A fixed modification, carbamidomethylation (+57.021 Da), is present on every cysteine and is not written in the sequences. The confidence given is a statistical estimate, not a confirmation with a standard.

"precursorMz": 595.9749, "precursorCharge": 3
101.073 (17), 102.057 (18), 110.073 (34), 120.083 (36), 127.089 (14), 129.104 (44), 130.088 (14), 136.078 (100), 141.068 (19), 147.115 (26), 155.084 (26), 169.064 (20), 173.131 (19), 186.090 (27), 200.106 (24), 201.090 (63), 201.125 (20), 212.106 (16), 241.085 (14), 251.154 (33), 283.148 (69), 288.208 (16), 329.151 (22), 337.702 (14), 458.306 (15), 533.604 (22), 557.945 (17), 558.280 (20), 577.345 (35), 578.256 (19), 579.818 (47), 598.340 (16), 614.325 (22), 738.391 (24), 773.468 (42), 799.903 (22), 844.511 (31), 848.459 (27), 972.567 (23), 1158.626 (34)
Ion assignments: 147.115: y1, 848.459: y8, 1158.626: y11, 579.818: y11++, 738.391: y14++, 129.104: y1-H2O, 130.088: y1-NH3, 283.148: a2, 102.057: immonium E, 120.083: immonium F, 136.078: immonium Y
Hits:
* YFGPYPNVSAANETKK - strong, 90%
Elemental formula: C82H120N20O25
From protein: UvrABC system protein C (uvrC, A0A1D2JQY3)
Protein positions: 125-140
Organism: Brochothrix thermosphacta

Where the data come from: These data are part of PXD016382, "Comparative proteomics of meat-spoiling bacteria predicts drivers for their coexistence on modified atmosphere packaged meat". The sample: material: bacterial cells; medium: meat simulation medium; time: exponential growth phase. Proteins were proteolysed with trypsin. The mass spectrometer used was Q Exactive HF-X, with HCD as the fragmentation method.